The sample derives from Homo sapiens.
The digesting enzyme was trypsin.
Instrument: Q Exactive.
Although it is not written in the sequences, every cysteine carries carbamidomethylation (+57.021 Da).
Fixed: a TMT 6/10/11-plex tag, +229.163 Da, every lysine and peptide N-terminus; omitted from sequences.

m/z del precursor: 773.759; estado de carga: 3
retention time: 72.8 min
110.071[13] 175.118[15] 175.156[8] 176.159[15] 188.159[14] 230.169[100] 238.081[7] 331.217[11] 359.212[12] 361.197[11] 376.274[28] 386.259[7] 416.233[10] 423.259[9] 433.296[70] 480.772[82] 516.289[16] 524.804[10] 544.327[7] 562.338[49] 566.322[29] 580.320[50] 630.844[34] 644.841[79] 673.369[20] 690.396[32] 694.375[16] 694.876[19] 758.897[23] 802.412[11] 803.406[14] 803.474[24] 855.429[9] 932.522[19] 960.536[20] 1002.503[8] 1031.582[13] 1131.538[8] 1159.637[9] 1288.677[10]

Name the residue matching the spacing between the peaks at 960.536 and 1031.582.
A residue mass of 71.037, that of alanine (A), matches the observed gap of 71.046.

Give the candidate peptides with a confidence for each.
EKEDAQEVELQEGK
Estimated confidence: confident

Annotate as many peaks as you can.
  230.169 whole tag
  331.217 a(1)
  359.212 b(1)
  376.274 y(1)
  423.259 b(3)^2+
  433.296 y(2)
  480.772 b(4)^2+
  516.289 b(5)^2+
  544.327 y(3)-H2O
  562.338 y(3)
  580.320 b(6)^2+
  644.841 b(7)^2+
  673.369 y(4)-NH3
  690.396 y(4)
  694.375 b(8)^2+
  694.876 b(8)^2+ iso1
  758.897 b(9)^2+
  803.474 y(5)
  932.522 y(6)
  960.536 b(4)
  1031.582 b(5)
  1159.637 b(6)
  1288.677 b(7)

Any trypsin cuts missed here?
After K2; 1 in total.

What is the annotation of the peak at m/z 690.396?
Identity of m/z 690.396: y(4) - the last 4 residues (QEGK), charge 1+.

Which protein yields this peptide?
A-kinase anchor protein 12 (AKAP12, Q02952), residues 1737 to 1750.